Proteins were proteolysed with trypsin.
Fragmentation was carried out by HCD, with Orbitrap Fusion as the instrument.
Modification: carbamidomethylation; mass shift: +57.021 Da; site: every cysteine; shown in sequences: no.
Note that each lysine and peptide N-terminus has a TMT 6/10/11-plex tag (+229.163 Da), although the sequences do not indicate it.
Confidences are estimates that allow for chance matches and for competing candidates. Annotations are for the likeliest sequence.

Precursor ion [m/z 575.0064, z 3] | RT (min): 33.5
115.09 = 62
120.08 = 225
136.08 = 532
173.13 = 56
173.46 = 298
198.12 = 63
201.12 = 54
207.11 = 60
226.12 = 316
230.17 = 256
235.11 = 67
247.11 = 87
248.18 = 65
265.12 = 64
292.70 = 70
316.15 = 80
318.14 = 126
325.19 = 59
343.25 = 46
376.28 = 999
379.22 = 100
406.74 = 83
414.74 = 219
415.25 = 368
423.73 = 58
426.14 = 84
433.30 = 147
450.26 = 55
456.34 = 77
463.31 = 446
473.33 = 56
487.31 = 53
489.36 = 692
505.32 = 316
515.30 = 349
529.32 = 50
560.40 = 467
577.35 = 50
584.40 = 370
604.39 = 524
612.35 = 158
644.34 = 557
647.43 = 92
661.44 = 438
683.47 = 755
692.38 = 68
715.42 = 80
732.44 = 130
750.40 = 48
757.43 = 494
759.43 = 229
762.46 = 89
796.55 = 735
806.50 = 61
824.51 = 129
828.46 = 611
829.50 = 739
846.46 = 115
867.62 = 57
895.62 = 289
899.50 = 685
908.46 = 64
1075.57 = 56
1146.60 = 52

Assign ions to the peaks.
136.08 (Imm-Y), 230.17 (whole tag), 376.28 (y1), 489.36 (y2), 529.32 (b3), 560.40 (y3), 644.34 (b4), 661.44 (y4), 757.43 (b5), 806.50 (y5-H2O), 824.51 (y5), 828.46 (b6), 899.50 (b7)

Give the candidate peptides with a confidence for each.
DLADLAAYTALK
Confidence: 0.99

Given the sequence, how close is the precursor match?
The m/z should be 575.0063 in theory, so the error is +0.3 ppm.